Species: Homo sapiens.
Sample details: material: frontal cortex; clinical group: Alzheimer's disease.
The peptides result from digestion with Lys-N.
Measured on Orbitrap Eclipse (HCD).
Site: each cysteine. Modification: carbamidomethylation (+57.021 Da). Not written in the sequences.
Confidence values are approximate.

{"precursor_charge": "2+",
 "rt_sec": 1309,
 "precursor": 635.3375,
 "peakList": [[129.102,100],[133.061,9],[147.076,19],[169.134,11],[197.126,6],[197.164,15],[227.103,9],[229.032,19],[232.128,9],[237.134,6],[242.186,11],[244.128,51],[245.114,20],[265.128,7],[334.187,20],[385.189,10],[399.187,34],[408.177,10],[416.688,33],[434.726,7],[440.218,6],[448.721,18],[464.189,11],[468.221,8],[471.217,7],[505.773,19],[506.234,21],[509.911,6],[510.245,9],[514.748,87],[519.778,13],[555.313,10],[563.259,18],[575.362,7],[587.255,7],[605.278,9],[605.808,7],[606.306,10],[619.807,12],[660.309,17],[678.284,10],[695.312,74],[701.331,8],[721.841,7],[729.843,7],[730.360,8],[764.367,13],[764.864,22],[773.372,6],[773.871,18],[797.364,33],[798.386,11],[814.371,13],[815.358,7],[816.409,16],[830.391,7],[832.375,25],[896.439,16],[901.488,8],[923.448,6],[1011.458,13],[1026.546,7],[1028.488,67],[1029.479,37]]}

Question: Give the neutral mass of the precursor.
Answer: 1268.660 Da, calculated as (m/z − 1.00728) × 2.

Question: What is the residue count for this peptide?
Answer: Residue count: 11.

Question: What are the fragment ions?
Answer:
m/z 133.06: y1
m/z 232.13: y2
m/z 242.19: b2
m/z 334.19: int. PVH
m/z 408.18: y7-NH3^2+
m/z 416.69: y7^2+
m/z 464.19: int. HPND
m/z 506.23: y9-NH3^2+
m/z 514.75: y9^2+
m/z 519.78: b9^2+
m/z 563.26: int. PNDHV
m/z 575.36: b5
m/z 660.31: int. PVHPND
m/z 678.28: y6-NH3
m/z 695.31: y6
m/z 832.38: y7
m/z 901.49: b8
m/z 1011.46: y9-NH3
m/z 1028.49: y9

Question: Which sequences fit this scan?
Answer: KIPVHPNDHVN (firm)

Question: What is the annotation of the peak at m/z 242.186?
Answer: m/z 242.186 is identified as b2, representing the first 2 residues (KI), charge 1+.

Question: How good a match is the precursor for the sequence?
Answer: Theoretical m/z = 635.3386, thus error = -1.7 ppm.

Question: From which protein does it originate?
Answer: Fumarate hydratase, mitochondrial (FH, P07954), residues 172 to 182.

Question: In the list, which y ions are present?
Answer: y1, y2, y6, y7 and y9.